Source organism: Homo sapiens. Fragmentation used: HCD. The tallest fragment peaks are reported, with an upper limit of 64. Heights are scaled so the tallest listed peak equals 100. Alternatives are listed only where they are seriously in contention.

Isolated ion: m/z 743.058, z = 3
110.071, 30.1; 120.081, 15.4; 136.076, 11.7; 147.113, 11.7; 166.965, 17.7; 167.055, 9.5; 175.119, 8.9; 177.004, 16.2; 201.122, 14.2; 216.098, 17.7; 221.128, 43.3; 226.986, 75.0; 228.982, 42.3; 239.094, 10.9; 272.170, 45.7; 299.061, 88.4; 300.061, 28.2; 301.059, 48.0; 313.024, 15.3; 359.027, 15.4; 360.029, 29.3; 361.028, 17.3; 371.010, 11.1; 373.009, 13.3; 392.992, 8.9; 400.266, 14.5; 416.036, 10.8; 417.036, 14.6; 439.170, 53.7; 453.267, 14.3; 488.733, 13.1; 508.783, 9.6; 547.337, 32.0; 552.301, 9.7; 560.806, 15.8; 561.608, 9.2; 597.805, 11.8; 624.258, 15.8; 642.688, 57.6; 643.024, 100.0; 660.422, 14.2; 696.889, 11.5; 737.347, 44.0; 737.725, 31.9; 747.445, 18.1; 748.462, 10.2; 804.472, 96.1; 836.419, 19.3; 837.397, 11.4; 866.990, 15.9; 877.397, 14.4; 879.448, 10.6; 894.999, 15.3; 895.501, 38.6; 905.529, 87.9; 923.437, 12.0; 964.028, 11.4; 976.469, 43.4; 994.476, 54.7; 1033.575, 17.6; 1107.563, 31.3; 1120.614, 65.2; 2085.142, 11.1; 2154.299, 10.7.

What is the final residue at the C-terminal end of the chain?
That is arginine (R).

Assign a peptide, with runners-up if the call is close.
DWHGGAIVSALSQTGSLFKPR
Estimated probability: 99%

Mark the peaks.
643.024 y19+++ iso1
804.472 y7
905.529 y8
1120.614 y10
642.688 y19+++
994.476 b10
439.170 b3
272.170 y2
737.347 b7
976.469 b10-H2O
547.337 y4
1107.563 b11
110.071 immonium H
836.419 b8
747.445 y6
216.098 SQ internal
1033.575 y9
624.258 b6
560.806 y10++
120.081 immonium F
894.999 y18++
400.266 y3
453.267 y8++
660.422 y5
201.122 LS internal
488.733 b10-H2O++
923.437 b9
597.805 b12++
552.301 y10-NH3++
508.783 y9-NH3++
175.119 y1